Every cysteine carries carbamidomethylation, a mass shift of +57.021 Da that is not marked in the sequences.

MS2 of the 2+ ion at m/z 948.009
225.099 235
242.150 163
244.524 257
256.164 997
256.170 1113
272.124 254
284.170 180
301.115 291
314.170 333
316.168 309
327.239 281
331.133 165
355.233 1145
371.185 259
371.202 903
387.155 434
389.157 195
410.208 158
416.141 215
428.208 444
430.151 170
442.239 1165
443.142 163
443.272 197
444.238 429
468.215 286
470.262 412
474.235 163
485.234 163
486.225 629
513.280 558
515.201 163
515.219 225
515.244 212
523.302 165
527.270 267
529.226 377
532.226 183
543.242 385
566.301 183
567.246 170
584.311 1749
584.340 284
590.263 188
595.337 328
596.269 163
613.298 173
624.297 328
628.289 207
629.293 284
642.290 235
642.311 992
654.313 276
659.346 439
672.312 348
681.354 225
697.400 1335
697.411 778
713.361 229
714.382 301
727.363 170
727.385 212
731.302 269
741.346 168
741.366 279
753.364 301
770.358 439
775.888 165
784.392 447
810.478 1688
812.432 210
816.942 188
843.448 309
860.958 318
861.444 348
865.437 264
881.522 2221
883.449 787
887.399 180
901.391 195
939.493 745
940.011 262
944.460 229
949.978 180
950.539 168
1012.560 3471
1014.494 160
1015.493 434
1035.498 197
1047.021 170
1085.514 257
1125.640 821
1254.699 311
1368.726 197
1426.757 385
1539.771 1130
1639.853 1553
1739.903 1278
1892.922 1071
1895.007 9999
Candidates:
  GVVVDGDQIMAIIAAASHK, 99%
Mods: none
Molecular formula: C82H139N23O26S
Calculated mass: 1893.9982 Da
Share of listed intensity explained: 63%
Backbone bonds with an ion: 15 of 18
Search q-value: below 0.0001
Species: Caulobacter vibrioides
Order taken from the database: G1-V3, H18-K19
Annotation: y2 (284.17) | y3 (371.20) | y4 (442.24) | y5 (513.28) | y6 (584.31) | y7 (697.40) | y8 (810.48) | y9 (881.52) | y10 (1012.56) | y11 (1125.64) | y13 (1368.73) | y16 (1639.85) | b3 (256.16) | b4 (355.23) | b5 (470.26) | b7 (642.31) | b8 (770.36) | b9 (883.45) | b10 (1014.49) | b11 (1085.51) | y6-H2O (566.30) | y17-H2O++ (860.96) | y17-NH3++ (861.44) | b7-H2O (624.30) | b9-H2O (865.44) | a4 (327.24) | prec-NH3++ (939.49) | prec (1895.01) | internal-SH (225.10) | internal-QI (242.15) | internal-VDG (272.12) | internal-GDQ (301.12) | internal-VVD (314.17) | internal-IMA (316.17) | internal-DGDQ (416.14)

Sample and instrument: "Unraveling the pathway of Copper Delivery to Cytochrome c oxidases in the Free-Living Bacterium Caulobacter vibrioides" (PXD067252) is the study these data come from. Derived from Caulobacter vibrioides NA1000. Sample conditions: strain: NA1000; material: whole cells. The proteins underwent trypsin digestion. What were the spectra measured on? timsTOF Pro.